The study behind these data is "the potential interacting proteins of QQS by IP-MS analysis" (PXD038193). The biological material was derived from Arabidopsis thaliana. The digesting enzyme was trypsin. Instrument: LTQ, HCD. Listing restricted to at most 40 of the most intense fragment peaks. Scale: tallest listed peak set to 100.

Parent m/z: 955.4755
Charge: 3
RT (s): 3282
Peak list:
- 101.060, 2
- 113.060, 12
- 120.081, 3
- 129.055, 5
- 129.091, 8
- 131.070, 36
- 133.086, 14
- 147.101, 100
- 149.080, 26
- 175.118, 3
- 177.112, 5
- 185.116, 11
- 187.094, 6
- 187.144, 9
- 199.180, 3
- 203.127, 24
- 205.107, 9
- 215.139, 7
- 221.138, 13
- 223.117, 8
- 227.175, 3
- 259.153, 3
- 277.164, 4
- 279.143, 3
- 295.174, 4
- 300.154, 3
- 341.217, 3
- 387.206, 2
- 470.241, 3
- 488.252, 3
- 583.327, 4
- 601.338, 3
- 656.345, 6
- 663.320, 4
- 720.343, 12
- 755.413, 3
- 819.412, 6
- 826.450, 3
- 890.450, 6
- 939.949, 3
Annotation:
175.118  y1 +R
663.320  y6
720.343  y7 +G
819.412  y8 +V
890.450  y9 +A
227.175  b2 +LI
387.206  b3 +C[Carbamidomethyl]
488.252  b4 +T
601.338  b5 +I
755.413  b7 +GP
826.450  b8 +A
656.345  y7-64
470.241  b4-18
583.327  b5-18
199.180  a2
120.081  imm. F
Assignment: LIC[Carbamidomethyl]TIGPATC[Carbamidomethyl]GFEQLEALAVGGM[Oxidation]NVAR
Confidence in the match: fairly high
Competing matches: none
Molecular formula: C122H202N34O39S3
Error: +0.6 ppm
Matched intensity: 17%
Observed mass: 2863.405 Da